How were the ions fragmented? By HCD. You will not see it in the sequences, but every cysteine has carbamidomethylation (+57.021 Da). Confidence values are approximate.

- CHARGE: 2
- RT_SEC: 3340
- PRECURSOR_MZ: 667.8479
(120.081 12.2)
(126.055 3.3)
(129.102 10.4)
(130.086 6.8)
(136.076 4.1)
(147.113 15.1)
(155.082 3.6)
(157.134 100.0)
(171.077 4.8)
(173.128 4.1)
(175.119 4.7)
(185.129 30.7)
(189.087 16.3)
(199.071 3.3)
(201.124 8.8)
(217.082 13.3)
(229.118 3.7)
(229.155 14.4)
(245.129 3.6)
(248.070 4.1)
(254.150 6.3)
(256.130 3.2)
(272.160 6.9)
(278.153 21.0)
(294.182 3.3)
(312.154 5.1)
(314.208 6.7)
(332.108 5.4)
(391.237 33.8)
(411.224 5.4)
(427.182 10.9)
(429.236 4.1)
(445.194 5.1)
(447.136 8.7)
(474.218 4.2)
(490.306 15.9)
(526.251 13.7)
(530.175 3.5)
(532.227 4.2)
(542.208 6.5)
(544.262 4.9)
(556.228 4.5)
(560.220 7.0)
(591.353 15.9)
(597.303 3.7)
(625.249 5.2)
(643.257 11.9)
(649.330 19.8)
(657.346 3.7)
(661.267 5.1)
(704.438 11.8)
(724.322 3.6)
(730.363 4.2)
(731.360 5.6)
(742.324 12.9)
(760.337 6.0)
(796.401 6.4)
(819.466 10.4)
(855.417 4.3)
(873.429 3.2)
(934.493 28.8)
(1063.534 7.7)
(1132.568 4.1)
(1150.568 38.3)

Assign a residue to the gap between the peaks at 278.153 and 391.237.
Subtraction gives 113.084, which matches the residue mass of leucine or isoleucine (L/I) (113.084).

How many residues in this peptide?
It has 12 residues.

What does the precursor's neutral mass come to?
1333.681 Da, where the mass equals 2 times (m/z − 1.00728).

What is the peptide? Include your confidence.
#1 ALSEDDLTVLMK	99%

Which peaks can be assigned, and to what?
{"129.102": "y(1)-18", "130.086": "y(1)-17", "147.113": "y(1)", "157.134": "a(2)", "173.128": "int LS-28", "185.129": "b(2)", "189.087": "int SE-28", "199.071": "int SE-18", "201.124": "int LS", "217.082": "int SE", "229.118": "int DL", "254.150": "b(3)-18", "272.160": "b(3)", "278.153": "y(2)", "314.208": "int LTV", "332.108": "int SED", "391.237": "y(3)", "429.236": "int DLTV", "445.194": "int LSED", "447.136": "int SEDD", "490.306": "y(4)", "591.353": "y(5)", "704.438": "y(6)", "819.466": "y(7)", "934.493": "y(8)", "1063.534": "y(9)", "1150.568": "y(10)"}

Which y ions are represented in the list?
y1, y2, y3, y4, y5, y6, y7, y8, y9 and y10.

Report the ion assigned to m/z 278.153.
m/z 278.153 corresponds to y(2), i.e. the last 2 residues (MK), charge 1+.

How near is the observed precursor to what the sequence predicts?
m/z calculated: 667.8472. Resulting error: +1.0 ppm.